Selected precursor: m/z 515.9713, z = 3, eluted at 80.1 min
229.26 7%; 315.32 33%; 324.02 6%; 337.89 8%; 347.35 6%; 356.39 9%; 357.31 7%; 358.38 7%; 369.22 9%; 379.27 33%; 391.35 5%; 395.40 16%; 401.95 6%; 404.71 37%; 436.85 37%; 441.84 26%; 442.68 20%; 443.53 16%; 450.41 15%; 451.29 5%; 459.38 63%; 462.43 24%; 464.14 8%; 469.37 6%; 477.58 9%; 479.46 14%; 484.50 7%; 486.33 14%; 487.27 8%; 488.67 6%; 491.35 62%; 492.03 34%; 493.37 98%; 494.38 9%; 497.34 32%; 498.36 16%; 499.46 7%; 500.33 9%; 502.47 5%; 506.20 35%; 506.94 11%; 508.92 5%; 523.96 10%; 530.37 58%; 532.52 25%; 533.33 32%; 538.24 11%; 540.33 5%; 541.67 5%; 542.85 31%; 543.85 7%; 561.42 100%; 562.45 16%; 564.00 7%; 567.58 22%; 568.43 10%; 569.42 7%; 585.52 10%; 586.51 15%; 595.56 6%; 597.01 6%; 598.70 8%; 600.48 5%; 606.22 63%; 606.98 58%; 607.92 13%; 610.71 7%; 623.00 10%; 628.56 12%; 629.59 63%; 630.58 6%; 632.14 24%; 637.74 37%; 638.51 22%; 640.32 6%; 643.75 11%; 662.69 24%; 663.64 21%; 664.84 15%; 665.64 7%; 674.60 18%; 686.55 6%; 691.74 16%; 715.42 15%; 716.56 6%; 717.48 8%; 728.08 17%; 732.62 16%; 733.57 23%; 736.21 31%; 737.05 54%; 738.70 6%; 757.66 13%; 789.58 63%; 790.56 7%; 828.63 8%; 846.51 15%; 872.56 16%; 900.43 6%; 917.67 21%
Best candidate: RLFLVQDLVDSLK - almost certain, 99%
Molecular formula: C71H120N18O20
Matched intensity: 38%
Protein's organism: Mus musculus
Observed mass: 1544.892 Da
Matched peaks: 347.35 is y3 | 462.43 is y4 | 561.42 is y5 | 674.60 is y6 | 337.89 is y6 2+ | 789.58 is y7 | 395.40 is y7 2+ | 917.67 is y8 | 459.38 is y8 2+ | 508.92 is y9 2+ | 530.37 is b4 | 629.59 is b5 | 315.32 is b5 2+ | 757.66 is b6 | 379.27 is b6 2+ | 872.56 is b7 | 436.85 is b7 2+ | 493.37 is b8 2+ | 542.85 is b9 2+ | 600.48 is b10 2+ | 562.45 is y5 13C | 630.58 is b5 13C | 790.56 is y7 13C

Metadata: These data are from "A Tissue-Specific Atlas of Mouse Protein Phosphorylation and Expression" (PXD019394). Source organism: Mus musculus. Tissue protein extracts separated by SDS-PAGE (65 µg), gel slices digested in-gel with trypsin; phosphopeptides enriched by SCX fractionation and IMAC; LC-MS/MS on LTQ-Velos-Orbitrap. The sample: run type: fraction series; material: brain; extract: whole proteome, in-gel tryptic digest; fraction: 11. Proteolytic enzyme: trypsin. Fragmentation = CID. The fragment scans are low resolution (about ±0.5 m/z).